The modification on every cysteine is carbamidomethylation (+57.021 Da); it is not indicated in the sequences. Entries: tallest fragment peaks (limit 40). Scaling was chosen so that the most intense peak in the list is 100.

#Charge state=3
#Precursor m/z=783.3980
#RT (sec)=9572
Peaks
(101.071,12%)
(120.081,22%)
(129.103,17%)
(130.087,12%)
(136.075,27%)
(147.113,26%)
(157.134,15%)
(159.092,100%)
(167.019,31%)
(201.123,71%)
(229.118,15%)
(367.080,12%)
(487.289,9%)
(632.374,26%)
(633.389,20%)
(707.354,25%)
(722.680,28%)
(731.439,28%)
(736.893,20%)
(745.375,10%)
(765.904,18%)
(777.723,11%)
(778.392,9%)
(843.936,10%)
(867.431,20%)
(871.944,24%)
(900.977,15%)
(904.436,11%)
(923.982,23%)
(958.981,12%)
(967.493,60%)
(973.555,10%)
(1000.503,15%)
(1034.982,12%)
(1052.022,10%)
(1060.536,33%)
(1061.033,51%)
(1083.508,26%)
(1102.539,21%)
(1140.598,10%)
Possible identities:
#1 DLWSLGREN[Deamidated]SSEELVSRLEK (strong)
Explained intensity: 60% | Bond coverage: 8 of 19 | Taxon: Homo sapiens | Residues the ladder does not order: D1-L2, G6-E12, E13-L14, S16-E19
Assigned peaks: y1-H2O = 129.103; y1-NH3 = 130.087; y1 = 147.113; imm(W) = 159.092; a2 = 201.123; b2 = 229.118; y8^2 = 487.289; y5 = 632.374; y18^3 = 707.354; y6 = 731.439; precursor-NH3^3 = 777.723; y15^2 = 867.431; y16^2 = 923.982; y17-NH3^2 = 958.981; y17^2 = 967.493; y8 = 973.555; y18-NH3^2 = 1052.022; y18^2 = 1060.536; y18^2+i = 1061.033

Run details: The sample was prepared from Homo sapiens. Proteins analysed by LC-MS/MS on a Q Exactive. Sample details: method: Q Exactive, LC-MS/MS. Proteolysis: trypsin. The data were collected using HCD fragmentation.